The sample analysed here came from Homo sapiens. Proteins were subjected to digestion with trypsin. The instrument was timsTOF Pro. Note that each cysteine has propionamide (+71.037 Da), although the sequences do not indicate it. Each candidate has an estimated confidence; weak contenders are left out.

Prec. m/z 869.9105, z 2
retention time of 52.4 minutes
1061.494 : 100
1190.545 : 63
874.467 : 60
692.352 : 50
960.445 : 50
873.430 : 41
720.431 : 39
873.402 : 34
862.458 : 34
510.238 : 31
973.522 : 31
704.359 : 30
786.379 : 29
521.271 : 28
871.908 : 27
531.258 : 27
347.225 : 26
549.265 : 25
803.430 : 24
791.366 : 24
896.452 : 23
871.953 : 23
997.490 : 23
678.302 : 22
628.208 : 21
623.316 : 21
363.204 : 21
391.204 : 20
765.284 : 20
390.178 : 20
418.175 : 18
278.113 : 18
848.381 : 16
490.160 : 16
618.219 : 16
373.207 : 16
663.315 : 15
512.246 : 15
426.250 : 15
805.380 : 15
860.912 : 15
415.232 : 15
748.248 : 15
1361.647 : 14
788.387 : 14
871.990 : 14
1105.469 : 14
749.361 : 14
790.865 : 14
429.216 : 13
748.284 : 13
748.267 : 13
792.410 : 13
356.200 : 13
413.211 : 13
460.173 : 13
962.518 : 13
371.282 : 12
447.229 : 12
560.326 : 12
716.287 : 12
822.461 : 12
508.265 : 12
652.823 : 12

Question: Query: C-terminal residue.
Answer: Arginine, written R.

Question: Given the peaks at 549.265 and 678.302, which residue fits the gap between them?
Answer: The step is 129.037; glutamine (Q) with deamidation has residue mass 129.043 and matches it.

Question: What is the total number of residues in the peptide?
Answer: A total of 16 residues.

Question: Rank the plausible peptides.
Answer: SAYGGLQ(deam)TSSYLM(ox)STR
Confidence: high, 99%
Alternatives: none found

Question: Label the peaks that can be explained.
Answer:
278.113: int YGG
363.204: y3
418.175: b5-H2O
510.238: y4
521.271: a6
531.258: y9^2
549.265: b6
623.316: y5
678.302: b7
786.379: y6
790.865: y14^2
791.366: y14^2 iso1
848.381: b9-H2O
860.912: p-H2O^2
873.402: y7
896.452: y8-CH4SO
960.445: y8
997.490: y9-CH4SO
1061.494: y9
1190.545: y10

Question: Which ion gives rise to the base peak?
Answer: That peak, m/z 1061.494, is y9: the last 9 residues (TSSYLMSTR), charge 1+.

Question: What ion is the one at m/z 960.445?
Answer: Peak m/z 960.445 -> y8: the last 8 residues (SSYLMSTR), charge 1+.